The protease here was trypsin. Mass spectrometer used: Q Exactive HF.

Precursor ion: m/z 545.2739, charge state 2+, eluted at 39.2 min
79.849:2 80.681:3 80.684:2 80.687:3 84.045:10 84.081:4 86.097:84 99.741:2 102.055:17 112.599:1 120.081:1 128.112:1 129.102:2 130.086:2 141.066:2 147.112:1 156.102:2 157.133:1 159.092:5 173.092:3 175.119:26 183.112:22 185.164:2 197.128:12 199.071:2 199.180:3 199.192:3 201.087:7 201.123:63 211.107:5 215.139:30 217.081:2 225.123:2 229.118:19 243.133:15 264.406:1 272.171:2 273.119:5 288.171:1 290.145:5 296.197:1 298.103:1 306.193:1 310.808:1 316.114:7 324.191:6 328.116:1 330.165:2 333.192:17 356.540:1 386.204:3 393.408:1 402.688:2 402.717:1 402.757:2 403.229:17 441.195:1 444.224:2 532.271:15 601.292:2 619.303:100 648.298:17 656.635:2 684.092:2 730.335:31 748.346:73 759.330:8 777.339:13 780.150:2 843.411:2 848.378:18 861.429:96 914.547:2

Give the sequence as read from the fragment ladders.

A precursor at m/z 545.2739 with charge 2+ means a neutral mass of 1088.533 Da.

Here is the y series, read from the C-terminus and starting from water plus a proton (19.018):
y1 175.119: +156.101 = R
y2 290.145: +115.026 = D
y3 403.229: +113.084 = L/I
y4 532.271: +129.042 = E
y5 619.303: +87.032 = S
y6 748.346: +129.043 = E
y7 861.429: +113.083 = L/I
Gap from the last y ion to MH+: 228.11 = possibly D + L/I, or E + V, or M + P (order not shown)

So far the sequence reads {228.11}LESELDR, with masses in place of the unread parts. Each L may be isoleucine.

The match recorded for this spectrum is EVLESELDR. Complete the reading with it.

228.11 = EV (calculated 228.111)
The peptide's calculated mass is 1088.535 Da.

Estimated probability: 99%
Assignments: y(5) (619.303), y(7) (861.429), imm. L/I (86.097), y(6) (748.346), a(2) (201.123), y(6)-H2O (730.335), int(LE-CO) (215.139), y(1) (175.119), b(2) (229.118), y(3) (403.229), a(1) (102.055), int(LE) (243.133), y(4) (532.271), imm. E-H2O (84.045), b(3)-H2O (324.191), b(2)-H2O (211.107), y(2) (290.145), y(2)-NH3 (273.119), y(3)-NH3 (386.204), y(5)-H2O (601.292), y(7)-H2O (843.411), int(ES-H2O) (199.071), int(ES) (217.081), int(LE-H2O) (225.123), int(LES) (330.165)